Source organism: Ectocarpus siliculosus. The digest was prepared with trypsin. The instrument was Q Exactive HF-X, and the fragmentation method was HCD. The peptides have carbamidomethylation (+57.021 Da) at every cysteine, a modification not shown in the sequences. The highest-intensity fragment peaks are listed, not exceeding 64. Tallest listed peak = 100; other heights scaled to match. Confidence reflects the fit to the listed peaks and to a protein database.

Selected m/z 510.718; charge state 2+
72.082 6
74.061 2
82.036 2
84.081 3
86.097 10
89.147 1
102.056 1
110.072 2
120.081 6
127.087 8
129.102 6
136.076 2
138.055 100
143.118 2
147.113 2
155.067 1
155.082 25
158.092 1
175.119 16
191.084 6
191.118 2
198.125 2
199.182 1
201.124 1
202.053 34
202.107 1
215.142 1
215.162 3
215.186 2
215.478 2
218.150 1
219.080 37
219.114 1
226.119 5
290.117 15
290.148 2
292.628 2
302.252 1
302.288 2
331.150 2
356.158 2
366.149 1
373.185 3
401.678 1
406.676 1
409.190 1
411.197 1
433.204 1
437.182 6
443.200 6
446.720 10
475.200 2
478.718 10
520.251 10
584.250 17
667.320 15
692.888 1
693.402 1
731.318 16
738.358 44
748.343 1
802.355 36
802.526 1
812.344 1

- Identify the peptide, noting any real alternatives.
  AM(ox)AFFM(ox)DR
Chance of being right: 0.99
Alternative assignments: none in contention

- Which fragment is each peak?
    120.081 Imm-F
  155.082 b2-64
  158.092 y1-17
  175.119 y1
  191.084 a2
  219.080 b2
  226.119 b3-64
  290.117 b3
  290.148 y2
  292.628 y4(2+)
  366.149 int. M(ox)AF
  373.185 y3-64
  401.678 y6(2+)
  409.190 a4
  437.182 b4
  443.200 y7-64(2+)
  475.200 y7(2+)
  478.718 parent-64(2+)
  520.251 y4-64
  584.250 b5
  667.320 y5-64
  731.318 y5
  738.358 y6-64
  802.355 y6

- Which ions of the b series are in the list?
  b2, b3, b4 and b5.

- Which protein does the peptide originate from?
  Inositol 2-dehydrogenase (Esi_0022_0162, D8LIK6), residues 275 to 282.

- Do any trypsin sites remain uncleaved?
  Zero.